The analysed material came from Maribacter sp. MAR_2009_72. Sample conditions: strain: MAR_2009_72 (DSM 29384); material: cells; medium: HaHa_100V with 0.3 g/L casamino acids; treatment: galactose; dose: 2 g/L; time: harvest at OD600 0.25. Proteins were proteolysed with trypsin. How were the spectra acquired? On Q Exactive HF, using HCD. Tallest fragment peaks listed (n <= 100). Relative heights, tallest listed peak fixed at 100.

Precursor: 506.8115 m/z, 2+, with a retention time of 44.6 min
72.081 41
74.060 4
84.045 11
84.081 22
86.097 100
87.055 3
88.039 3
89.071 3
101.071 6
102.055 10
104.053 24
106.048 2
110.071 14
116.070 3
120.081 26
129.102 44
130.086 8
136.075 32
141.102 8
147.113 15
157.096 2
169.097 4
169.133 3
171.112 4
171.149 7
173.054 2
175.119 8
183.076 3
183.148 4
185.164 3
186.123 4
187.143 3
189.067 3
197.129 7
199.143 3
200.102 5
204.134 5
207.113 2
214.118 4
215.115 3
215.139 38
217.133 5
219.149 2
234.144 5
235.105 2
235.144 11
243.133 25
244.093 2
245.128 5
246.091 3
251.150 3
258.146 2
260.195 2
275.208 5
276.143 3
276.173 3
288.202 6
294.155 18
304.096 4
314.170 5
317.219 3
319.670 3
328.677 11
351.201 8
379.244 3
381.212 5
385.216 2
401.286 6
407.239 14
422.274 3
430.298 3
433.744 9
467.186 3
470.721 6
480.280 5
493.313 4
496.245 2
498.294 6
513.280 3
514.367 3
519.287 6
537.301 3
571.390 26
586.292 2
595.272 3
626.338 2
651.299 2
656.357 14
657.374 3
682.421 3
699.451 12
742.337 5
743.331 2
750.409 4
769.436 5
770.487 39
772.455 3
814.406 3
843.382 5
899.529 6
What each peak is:
175.119  y1
288.202  y2
401.286  y3
514.367  y4
571.390  y5
699.451  y6
770.487  y7
899.529  y8
243.133  b2
314.170  b3
682.421  y6-NH3
215.139  a2
498.294  parent-NH3²⁺
84.045  imm E-H2O
86.097  imm L/I
101.071  imm Q
102.055  imm E
Sequences that fit:
- LEAQGLIIR (confidence 99%)
Mods: none; Formula: C45H81N13O13; Calculated mass: 1011.6077 Da; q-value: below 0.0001; Residues whose order the peaks leave open: none
Apparently also in the isolation window: APTFEDFGK (2+, m/z 506.24): y1 147.113, b2 169.097, y2 204.134, y3 351.201, y5 595.272, y6 742.337, y7 843.382